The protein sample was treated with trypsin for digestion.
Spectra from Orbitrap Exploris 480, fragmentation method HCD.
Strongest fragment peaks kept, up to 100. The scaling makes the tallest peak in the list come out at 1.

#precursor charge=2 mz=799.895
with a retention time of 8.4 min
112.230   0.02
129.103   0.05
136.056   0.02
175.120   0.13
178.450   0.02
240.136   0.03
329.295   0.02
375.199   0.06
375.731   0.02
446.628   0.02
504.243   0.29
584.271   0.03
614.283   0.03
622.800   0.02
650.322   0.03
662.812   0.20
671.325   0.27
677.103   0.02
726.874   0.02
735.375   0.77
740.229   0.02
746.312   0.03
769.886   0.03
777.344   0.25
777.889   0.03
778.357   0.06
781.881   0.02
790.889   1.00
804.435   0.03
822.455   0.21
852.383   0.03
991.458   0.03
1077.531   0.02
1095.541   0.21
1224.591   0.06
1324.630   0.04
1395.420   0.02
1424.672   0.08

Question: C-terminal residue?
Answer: R, arginine.

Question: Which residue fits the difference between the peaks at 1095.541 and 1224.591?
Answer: The separation is 129.050, consistent with glutamate (E) at residue mass 129.043.

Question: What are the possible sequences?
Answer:
* EKPPRVDTGDEAER, 99%

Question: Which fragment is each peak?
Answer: 175.12 y1+, 240.14 b2-H2O+, 375.20 y3+, 504.24 y4+, 614.28 y11-NH3++, 622.80 y11++, 662.81 y12-NH3++, 671.33 y12++, 735.38 y13++, 777.34 y7+, 790.89 p-H2O++, 804.44 b7-H2O+, 822.46 b7+, 1077.53 b10-H2O+, 1095.54 b10+, 1224.59 b11+, 1324.63 y12-NH3+, 1424.67 b13+

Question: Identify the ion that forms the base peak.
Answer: At m/z 790.889 the ion is p-H2O++, which denotes the whole peptide after loss of water.

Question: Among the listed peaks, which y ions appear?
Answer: y1, y3, y4, y7, y11, y12 and y13.

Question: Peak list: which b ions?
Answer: b7, b10, b11 and b13.

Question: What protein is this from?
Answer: Acetyl-CoA carboxylase, carboxyltransferase component (SAMN02745219_00002, A0A1M6A4P3, Desulfofundulus thermosubterraneus), residues 250 to 263.